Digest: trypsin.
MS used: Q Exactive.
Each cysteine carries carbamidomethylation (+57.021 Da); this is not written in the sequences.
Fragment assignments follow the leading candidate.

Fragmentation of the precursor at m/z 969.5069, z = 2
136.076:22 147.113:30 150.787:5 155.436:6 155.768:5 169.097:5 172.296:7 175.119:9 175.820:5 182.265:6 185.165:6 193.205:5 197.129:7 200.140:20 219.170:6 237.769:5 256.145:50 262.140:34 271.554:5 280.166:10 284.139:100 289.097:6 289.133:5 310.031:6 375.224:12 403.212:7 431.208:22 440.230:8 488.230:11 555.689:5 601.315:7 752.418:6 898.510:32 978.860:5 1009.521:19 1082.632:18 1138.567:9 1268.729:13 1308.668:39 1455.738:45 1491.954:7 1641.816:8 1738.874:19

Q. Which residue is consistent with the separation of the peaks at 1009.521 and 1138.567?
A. Spacing 129.046 -> glutamate (E), residue mass 129.043.

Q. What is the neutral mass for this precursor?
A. Applying (m/z − 1.00728) × 2 yields 1936.999 Da.

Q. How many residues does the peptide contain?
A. Peptide length = 16 residues.

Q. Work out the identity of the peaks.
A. y_1 (147.11) | y_2 (262.14) | y_3 (375.22) | y_6 (752.42) | y_8 (1009.52) | y_9 (1138.57) | y_11 (1308.67) | y_12 (1455.74) | y_13 (1641.82) | y_14 (1738.87) | b_2 (200.14) | b_3-NH3 (280.17) | internal-PW-CO (256.15) | internal-PW (284.14) | internal-PWF (431.21) | internal-PWFG (488.23) | internal-PWFGI (601.32) | immonium Y (136.08)

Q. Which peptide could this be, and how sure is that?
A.
1. AKPWFGIEQEYTLLDK (99%)